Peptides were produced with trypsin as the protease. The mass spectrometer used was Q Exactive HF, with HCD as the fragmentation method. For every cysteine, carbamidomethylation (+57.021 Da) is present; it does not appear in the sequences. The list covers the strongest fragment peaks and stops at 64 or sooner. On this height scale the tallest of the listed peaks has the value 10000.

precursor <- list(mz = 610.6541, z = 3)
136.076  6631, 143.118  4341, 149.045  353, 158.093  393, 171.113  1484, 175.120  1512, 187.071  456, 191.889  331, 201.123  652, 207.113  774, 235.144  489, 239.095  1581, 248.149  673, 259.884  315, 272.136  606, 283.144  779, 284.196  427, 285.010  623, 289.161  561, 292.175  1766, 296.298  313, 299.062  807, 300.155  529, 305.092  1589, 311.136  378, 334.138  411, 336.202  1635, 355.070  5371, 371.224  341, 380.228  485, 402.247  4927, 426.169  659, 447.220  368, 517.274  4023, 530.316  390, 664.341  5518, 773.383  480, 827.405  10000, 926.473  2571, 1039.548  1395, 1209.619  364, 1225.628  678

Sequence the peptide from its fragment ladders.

A precursor at m/z 610.6541 with charge 3+ means a neutral mass of 1828.940 Da.

With water plus a proton (19.018) as the starting point, the y ladder from the C-terminus reads:
y1 175.120: +156.102 = R
y2 289.161: +114.041 = N
y3 402.247: +113.086 = L/I
y4 517.274: +115.027 = D
y5 664.341: +147.067 = F
y6 827.405: +163.064 = Y
y7 926.473: +99.068 = V
y8 1039.548: +113.075 = L/I
y ion 1225.628: +186.080 = a gap that may be W, or A + D, or E + G (this step gives no order)
From the end of the y ladder to the whole peptide (MH+): 604.32 = a gap of unknown composition

b ladder from the N-terminus, baseline proton = 1.007:
b2 171.113: +170.106 = a gap that may be A + V, or G + L/I (this step gives no order)
b3 284.196: +113.083 = L/I
b4 371.224: +87.028 = S

Joining the ladders at b 371.224 and y 1225.628: 234.10 = a gap that may be A + Y, or F + S, or H + P (this step gives no order)

Combined: {170.106}LS{234.10}{186.080}LVYFDLNR. These steps give only the mass of each gap. Leu and Ile weigh the same, so both are written L.

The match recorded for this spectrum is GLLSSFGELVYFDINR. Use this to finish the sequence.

The gap of 170.106 is GL, calculated 170.106.
The gap of 234.10 is SF, calculated 234.100.
The gap of 186.080 is GE, calculated 186.064.
Peptide mass: 1828.936 Da (calculated).

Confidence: very high, 99%
Assigned peaks:
136.08 imm. Y
143.12 a2
158.09 y1-NH3
171.11 b2
175.12 y1
187.07 internal GE
201.12 internal LS
272.14 y2-NH3
283.14 internal YF-CO
284.20 b3
289.16 y2
300.16 internal GEL
311.14 internal YF
334.14 internal FGE
371.22 b4
402.25 y3
426.17 internal YFD
447.22 internal FGEL
517.27 y4
664.34 y5
773.38 b8-H2O
827.41 y6
926.47 y7
1039.55 y8
1225.63 y10